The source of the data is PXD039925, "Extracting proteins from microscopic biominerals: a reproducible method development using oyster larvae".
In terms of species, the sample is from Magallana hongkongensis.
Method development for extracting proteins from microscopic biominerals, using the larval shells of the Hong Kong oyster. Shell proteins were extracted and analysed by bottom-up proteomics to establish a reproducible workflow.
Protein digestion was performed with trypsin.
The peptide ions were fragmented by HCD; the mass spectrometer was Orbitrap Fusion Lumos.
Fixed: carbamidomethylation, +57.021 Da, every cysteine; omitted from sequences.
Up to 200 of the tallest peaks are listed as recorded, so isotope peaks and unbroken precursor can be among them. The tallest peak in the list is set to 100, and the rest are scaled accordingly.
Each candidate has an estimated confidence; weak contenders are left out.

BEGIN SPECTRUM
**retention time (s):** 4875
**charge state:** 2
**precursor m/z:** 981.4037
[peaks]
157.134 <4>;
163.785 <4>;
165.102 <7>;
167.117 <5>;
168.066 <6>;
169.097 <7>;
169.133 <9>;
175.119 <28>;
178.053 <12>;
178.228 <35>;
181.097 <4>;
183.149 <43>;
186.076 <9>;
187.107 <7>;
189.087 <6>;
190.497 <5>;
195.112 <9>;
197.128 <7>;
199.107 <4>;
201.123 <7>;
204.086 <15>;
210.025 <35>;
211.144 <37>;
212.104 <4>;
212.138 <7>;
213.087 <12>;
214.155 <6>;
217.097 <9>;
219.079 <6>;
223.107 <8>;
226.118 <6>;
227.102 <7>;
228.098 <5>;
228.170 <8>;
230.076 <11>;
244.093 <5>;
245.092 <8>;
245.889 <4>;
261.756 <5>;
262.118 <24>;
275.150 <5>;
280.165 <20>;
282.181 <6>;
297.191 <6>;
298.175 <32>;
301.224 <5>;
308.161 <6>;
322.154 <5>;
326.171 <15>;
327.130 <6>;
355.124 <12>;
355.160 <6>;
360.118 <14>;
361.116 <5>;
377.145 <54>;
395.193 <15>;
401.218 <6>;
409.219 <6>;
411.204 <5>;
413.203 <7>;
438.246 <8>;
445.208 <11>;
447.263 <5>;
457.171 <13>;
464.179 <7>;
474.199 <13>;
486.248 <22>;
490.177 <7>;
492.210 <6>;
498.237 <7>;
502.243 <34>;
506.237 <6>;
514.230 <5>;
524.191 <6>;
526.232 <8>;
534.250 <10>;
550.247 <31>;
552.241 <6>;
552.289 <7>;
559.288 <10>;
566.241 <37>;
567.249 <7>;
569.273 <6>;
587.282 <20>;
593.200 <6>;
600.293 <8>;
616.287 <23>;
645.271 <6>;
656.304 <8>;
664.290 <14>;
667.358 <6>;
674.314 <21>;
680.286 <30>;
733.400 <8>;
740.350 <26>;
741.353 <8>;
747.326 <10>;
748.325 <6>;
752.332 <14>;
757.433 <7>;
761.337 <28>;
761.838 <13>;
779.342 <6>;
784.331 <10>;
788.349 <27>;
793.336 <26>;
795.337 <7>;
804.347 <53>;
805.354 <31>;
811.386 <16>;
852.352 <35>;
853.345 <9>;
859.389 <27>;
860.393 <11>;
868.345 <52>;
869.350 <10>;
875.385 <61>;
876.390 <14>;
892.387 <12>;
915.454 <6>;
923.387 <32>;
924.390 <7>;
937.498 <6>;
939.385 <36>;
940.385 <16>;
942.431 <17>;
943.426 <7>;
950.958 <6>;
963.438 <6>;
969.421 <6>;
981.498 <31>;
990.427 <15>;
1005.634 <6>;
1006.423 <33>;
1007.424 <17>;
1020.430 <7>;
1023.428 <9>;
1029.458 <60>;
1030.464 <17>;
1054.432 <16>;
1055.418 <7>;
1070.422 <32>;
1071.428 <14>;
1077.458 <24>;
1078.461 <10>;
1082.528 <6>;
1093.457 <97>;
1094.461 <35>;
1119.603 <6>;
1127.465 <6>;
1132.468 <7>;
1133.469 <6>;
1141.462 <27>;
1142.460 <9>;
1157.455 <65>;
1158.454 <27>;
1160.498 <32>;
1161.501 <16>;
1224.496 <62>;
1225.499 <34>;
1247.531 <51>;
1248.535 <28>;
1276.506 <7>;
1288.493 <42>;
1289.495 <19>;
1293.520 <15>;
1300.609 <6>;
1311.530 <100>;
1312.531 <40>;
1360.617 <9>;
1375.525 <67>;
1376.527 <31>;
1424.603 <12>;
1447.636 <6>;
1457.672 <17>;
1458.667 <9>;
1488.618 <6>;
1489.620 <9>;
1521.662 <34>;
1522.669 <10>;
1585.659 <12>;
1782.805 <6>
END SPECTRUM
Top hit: FNDPLSMSMAGMNPM(+15.99)M(+15.99)R
Chance of being right: 0.55
Alternative assignments: FNDPLSMSMAGM(+15.99)NPMM(+15.99)R (0.20); FNDPLSMSMAGM(+15.99)NPM(+15.99)MR (0.20)
Same sequence; the site is what is uncertain.
Neutral mass: 1960.793 Da
Identified fragments (best match): 175.119 -> y1; 245.092 -> b2-NH3; 262.118 -> b2; 280.165 -> PLS-H2O internal; 298.175 -> PLS internal; 322.154 -> y2; 326.171 -> DPL internal; 327.130 -> NDP internal; 360.118 -> b3-NH3; 377.145 -> b3; 413.203 -> DPLS internal; 457.171 -> b4-NH3; 474.199 -> b4; 490.177 -> MNPM(+15.99) internal; 502.243 -> y4-CH4SO; 559.288 -> a5; 566.241 -> y4; 567.249 -> y4 isotope; 569.273 -> b5-H2O; 587.282 -> b5; 616.287 -> y5-CH4SO; 656.304 -> b6-H2O; 674.314 -> b6; 680.286 -> y5; 747.326 -> y6-CH4SO; 748.325 -> y6-CH4SO isotope; 761.337 -> y14-CH4SO²⁺; 761.838 -> y14-CH4SO²⁺ isotope; 784.331 -> y14-H2O²⁺; 793.336 -> y14²⁺; 804.347 -> y7-CH4SO; 805.354 -> y7-CH4SO isotope; 868.345 -> y7; 869.350 -> y7 isotope; 875.385 -> y8-CH4SO; 876.390 -> y8-CH4SO isotope; 892.387 -> b8; 939.385 -> y8; 940.385 -> y8 isotope; 1006.423 -> y9-CH4SO; 1007.424 -> y9-CH4SO isotope; 1023.428 -> b9; 1070.422 -> y9; 1071.428 -> y9 isotope; 1093.457 -> y10-CH4SO; 1094.461 -> y10-CH4SO isotope; 1157.455 -> y10; 1158.454 -> y10 isotope; 1224.496 -> y11-CH4SO; 1225.499 -> y11-CH4SO isotope; 1288.493 -> y11; 1289.495 -> y11 isotope; 1311.530 -> y12-CH4SO; 1312.531 -> y12-CH4SO isotope; 1375.525 -> y12; 1376.527 -> y12 isotope; 1488.618 -> y13; 1489.620 -> y13 isotope; 1521.662 -> y14-CH4SO; 1522.669 -> y14-CH4SO isotope; 1585.659 -> y14